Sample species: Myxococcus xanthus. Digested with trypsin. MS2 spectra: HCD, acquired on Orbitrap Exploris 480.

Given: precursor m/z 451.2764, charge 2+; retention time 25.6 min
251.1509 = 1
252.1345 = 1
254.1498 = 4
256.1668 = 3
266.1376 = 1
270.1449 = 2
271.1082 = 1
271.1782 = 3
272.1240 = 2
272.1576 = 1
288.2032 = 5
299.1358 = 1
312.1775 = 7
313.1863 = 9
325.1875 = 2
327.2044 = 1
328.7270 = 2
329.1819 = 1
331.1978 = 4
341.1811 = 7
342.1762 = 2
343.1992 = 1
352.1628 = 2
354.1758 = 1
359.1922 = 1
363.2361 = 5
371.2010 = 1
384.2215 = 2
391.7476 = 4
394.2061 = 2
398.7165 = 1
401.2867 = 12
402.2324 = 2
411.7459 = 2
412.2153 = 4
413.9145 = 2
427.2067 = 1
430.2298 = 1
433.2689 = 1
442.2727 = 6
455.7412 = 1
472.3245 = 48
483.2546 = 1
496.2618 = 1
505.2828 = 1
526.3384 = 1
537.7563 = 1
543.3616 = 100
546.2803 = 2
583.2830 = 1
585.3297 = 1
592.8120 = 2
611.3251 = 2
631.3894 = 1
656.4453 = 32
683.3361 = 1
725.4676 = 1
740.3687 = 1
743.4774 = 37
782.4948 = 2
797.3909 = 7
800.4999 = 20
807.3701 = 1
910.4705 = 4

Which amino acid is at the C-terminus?
Arginine, i.e. R.

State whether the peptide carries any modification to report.
No, nothing to report.

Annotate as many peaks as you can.
- y2 +LR, 288.2032
- y3 +L, 401.2867
- y4 +A, 472.3245
- y5 +A, 543.3616
- y6 +L, 656.4453
- y6(2+), 328.7270
- y7 +S, 743.4774
- y8 +G, 800.4999
- b4, 359.1922
- b5 +A, 430.2298
- y2-17, 271.1782
- y5-17, 526.3384
- y7-18, 725.4676
- y7-18(2+), 363.2361
- y8-18, 782.4948
- y8-18(2+), 391.7476
- b4-18, 341.1811
- b5-18, 412.2153
- b6-18, 483.2546
- a4, 331.1978
- a5, 402.2324
- prec-18(2+), 442.2727
- int. LAA, 256.1668
- int. GSLA, 329.1819
- int. SLAA, 343.1992

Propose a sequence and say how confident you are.
TGSLAALLR
ID confidence: 99%

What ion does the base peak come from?
m/z 543.3616 corresponds to y5, i.e. the last 5 residues (AALLR), charge 1+.